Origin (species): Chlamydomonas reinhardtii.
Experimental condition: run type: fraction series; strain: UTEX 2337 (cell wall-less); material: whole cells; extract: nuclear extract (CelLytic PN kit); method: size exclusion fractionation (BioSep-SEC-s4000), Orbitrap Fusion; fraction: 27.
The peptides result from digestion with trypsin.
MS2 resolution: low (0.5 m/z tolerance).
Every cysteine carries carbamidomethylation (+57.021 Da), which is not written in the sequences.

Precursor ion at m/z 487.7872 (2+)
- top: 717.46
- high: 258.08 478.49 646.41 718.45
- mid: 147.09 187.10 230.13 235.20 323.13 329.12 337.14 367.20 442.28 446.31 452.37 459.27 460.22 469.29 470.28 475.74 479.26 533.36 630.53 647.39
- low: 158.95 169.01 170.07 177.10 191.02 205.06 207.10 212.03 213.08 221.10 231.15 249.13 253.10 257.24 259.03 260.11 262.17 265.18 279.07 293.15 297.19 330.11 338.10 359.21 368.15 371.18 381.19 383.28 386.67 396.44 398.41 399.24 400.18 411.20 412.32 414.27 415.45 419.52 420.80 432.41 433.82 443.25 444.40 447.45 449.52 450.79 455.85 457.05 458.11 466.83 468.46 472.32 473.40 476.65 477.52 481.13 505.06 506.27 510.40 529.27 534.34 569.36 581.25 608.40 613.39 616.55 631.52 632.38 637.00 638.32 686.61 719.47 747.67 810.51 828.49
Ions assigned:
- y1, 147.09
- a2, 230.13
- b2, 258.08
- b3, 329.12
- a4, 414.27
- b4, 442.28
- y4, 446.31
- parent-H2O^2, 478.49
- b5, 529.27
- y5, 533.36
- y5 M+1, 534.34
- y6, 646.41
- y6 M+1, 647.39
- y7, 717.46
- y7 M+1, 718.45
- b8, 828.49
Assignment: AWALSSVLK [0.99]
Modified residues: none | Molecular formula: C46H75N11O12 | Monoisotopic mass: 973.5597 Da | Precursor mass error: +0.2 ppm | Bond coverage: 5 of 8 | Protein match: Protease Do-like PDZ domain-containing protein (CHLRE_14g617600v5, A8HNV3) | Organism: Chlamydomonas reinhardtii | Order taken from the database: A1-W2, S6-L8